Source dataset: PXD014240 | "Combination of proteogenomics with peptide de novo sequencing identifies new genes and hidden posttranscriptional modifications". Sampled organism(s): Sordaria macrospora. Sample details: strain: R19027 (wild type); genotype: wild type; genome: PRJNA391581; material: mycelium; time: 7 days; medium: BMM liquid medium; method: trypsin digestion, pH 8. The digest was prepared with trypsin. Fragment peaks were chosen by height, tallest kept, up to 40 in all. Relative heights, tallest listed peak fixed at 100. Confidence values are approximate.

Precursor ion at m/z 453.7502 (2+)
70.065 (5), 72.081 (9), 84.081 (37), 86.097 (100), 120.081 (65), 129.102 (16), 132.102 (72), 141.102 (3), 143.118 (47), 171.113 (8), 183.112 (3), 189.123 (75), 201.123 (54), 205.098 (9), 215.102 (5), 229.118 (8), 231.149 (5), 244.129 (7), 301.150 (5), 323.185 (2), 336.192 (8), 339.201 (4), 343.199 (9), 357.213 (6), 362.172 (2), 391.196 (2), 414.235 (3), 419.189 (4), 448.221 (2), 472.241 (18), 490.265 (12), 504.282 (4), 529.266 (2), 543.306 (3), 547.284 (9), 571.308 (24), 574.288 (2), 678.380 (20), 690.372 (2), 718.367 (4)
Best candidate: DLKDVFGL - 0.99
Modified residues: none; Molecular formula: C42H67N9O13; Calculated mass: 905.4858 Da; Precursor error: +0.0 ppm; Backbone bonds with an ion: 6 of 7; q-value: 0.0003; From protein: Serine hydrolase domain-containing protein (SMACR_03778, A0A8S8ZE55); Position in protein: 221-228; Organism: Sordaria macrospora; Precursor neutral mass: 905.486 Da; Specificity: one end was not made by the enzyme; Order taken from the database: D1-L2
Annotation:
132.10: y1
189.12: y2
336.19: y3
678.38: y6
229.12: b2
357.21: b3
472.24: b4
571.31: b5
171.11: y2-H2O
339.20: b3-H2O
201.12: a2
205.10: internal FG
215.10: internal DV
244.13: internal KD
343.20: internal KDV
362.17: internal DVF
419.19: internal DVFG
490.27: internal KDVF
72.08: immonium V
84.08: immonium K-NH3
86.10: immonium L/I
120.08: immonium F